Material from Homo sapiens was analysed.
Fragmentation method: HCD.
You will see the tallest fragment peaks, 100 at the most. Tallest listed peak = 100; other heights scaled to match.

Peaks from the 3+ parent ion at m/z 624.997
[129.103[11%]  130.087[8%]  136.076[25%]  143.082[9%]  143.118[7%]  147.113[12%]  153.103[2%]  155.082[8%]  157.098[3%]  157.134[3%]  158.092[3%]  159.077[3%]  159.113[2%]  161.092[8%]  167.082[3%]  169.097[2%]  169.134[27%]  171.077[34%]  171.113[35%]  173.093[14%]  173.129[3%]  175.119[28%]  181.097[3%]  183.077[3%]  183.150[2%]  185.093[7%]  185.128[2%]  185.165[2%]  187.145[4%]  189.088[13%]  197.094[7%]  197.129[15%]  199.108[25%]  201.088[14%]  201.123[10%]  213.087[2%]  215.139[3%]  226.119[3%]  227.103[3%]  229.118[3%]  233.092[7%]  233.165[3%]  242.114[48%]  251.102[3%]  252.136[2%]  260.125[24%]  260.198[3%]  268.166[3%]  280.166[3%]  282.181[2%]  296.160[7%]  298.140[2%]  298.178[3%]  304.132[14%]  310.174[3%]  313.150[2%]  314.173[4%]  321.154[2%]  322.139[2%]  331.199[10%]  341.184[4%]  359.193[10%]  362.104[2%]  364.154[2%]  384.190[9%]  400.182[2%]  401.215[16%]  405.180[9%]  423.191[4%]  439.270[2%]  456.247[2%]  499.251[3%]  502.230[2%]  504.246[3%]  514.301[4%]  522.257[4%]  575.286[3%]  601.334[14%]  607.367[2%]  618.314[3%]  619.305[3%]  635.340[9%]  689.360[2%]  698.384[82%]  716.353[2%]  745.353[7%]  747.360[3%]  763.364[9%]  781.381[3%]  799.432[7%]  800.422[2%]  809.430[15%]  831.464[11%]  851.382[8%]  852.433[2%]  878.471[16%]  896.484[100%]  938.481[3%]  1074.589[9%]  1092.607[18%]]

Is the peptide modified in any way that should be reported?
No.

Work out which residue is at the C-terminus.
That is arginine (R).

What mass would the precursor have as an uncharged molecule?
The value is 1871.969 Da, the product of (m/z − 1.00728) and 3.

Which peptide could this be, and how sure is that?
STAVYSATPVPTPSLPER (99%)

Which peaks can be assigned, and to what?
896.484 = y8; 698.384 = y6; 242.114 = b3-H2O; 171.113 = internal AV; 171.077 = b2-H2O; 175.119 = y1; 169.134 = internal PV-CO; 199.108 = internal TP; 136.076 = Y immonium; 260.125 = b3; 1092.607 = y10; 878.471 = y8-H2O; 401.215 = y3; 197.129 = internal PV; 304.132 = internal YSA-H2O; 601.334 = y5; 173.093 = internal TA; 189.088 = b2; 359.193 = b4; 331.199 = a4; 201.123 = internal SL; 1074.589 = y10-H2O; 384.190 = y3-NH3; 763.364 = b8-H2O; 155.082 = internal TA-H2O; 161.092 = a2; 296.160 = internal PTP; 799.432 = y7; 143.118 = internal AV-CO; 233.092 = internal YS-H2O; 185.093 = internal PS; 522.257 = b5; 423.191 = internal YSAT; 514.301 = y4; 341.184 = b4-H2O; 167.082 = internal PS-H2O; 157.098 = internal PS-CO; 181.097 = internal TP-H2O; 280.166 = internal TPV-H2O; 227.103 = internal PE; 781.381 = b8; 298.178 = internal TPV; 504.246 = b5-H2O; 251.102 = internal YS; 158.092 = y1-NH3; 159.077 = internal SA; 173.129 = internal SL-CO; 322.139 = internal YSA

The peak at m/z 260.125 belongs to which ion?
For m/z 260.125, the assignment is b3: the first 3 residues (STA), charge 1+.